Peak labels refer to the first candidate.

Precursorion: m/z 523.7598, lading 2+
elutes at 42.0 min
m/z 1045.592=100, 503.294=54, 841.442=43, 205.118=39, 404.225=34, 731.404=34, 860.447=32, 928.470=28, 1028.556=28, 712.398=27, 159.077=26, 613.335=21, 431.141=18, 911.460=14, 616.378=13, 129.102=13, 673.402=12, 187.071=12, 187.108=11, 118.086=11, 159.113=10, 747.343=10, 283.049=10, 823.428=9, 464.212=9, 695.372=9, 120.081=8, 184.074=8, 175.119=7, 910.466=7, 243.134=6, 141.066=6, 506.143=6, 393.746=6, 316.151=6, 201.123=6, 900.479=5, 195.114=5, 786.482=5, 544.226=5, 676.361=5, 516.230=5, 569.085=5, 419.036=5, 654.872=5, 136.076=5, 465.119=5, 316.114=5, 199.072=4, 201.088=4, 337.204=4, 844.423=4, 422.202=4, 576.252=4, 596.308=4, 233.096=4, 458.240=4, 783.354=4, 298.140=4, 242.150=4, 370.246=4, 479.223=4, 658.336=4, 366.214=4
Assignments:
a2 159.077
y1 175.119
b2 187.071
b3 316.114
y4 404.225
b4 431.141
y5 503.294
a5 516.230
b5 544.226
y6 616.378
y7 731.404
b8-H2O 783.354
y8 860.447
Hits:
#1 DAEDIVGTAR | 99%
Mods: none
Molecular formula: C42H71N13O18
Calculated monoisotopic mass: 1045.5040 Da
Share of listed intensity explained: 30%
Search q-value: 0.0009
Protein: Alpha-actinin-1 (ACTN1, P12814)
Neutral mass: 1045.505 Da
Stretches of unproven order: D1-A2, G7-A9

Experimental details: The sample comes from Homo sapiens. Experimental condition: material: primary tumor tissue (colon); clinical group: colorectal adenocarcinoma; extract: HLA class I peptides (W6/32 immunoprecipitation). Protease digestion: not performed. Recorded on Orbitrap Ascend.